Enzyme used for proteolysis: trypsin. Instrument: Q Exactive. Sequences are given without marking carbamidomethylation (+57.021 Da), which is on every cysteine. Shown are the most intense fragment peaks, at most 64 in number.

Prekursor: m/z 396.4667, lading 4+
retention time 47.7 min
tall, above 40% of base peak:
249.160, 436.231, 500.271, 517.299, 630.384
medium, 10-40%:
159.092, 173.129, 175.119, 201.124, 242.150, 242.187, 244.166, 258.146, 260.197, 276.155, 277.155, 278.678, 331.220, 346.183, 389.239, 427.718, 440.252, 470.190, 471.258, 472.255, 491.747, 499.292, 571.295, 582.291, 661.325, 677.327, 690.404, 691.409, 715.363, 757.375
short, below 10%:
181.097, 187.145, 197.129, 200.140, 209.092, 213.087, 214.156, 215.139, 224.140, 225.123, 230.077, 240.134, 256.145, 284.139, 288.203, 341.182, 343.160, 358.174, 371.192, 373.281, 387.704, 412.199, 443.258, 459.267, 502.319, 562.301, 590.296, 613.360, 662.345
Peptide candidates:
1. IKNDIQPWQERR - 0.99
PTMs: none; Formula: C69H111N23O20; Bond coverage: 7 of 11; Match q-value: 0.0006; Measured neutral mass: 1581.838 Da; Residues the ladder does not order: I1-K2, N3-D4, I5-Q6, W8-Q9
What each peak is:
- 159.092: immonium W
- 175.119: y1
- 242.187: b2
- 331.220: y2
- 343.160: int. NDI
- 358.174: int. KND
- 387.704: y5++
- 412.199: int. QPW
- 427.718: y6-NH3++
- 436.231: y6++
- 471.258: b4
- 491.747: y7-NH3++
- 562.301: b9++
- 571.295: y4-NH3
- 757.375: y5-NH3